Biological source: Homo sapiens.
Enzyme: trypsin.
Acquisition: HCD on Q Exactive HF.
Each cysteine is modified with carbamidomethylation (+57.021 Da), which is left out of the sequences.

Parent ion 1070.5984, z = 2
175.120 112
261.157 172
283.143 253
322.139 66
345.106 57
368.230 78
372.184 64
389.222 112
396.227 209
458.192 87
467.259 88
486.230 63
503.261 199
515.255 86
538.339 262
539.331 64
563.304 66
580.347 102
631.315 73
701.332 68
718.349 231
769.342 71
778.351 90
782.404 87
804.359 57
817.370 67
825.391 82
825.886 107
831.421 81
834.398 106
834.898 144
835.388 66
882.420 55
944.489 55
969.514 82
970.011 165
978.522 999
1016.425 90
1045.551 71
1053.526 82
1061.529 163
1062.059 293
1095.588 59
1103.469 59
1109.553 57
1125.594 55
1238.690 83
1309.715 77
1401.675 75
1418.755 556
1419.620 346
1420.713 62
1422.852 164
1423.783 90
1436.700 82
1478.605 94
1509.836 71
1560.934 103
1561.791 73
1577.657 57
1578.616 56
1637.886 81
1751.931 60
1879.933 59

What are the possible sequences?
ALPGQLK[Methyl]PFETLLSQNQGGK
Assignment confidence: 90%

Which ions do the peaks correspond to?
261.16 -> y3, 283.14 -> int. PGQ, 372.18 -> y4-NH3, 389.22 -> y4, 396.23 -> int. LPGQ, 467.26 -> b5, 486.23 -> y5-NH3, 503.26 -> y5, 538.34 -> int. PGQLK[Methyl], 580.35 -> b6, 631.32 -> y6, 701.33 -> y7-NH3, 718.35 -> y7, 831.42 -> y8, 969.51 -> y18-H2O++, 970.01 -> y18-NH3++, 978.52 -> y18++, 1045.55 -> y10, 1062.06 -> p-NH3++, 1401.68 -> y13-NH3, 1418.76 -> y13, 1422.85 -> b13

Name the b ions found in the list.
b5, b6 and b13.

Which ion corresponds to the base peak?
The m/z 978.522 peak is y18++, meaning the last 18 residues (PGQLKPFETLLSQNQGGK), charge 2+.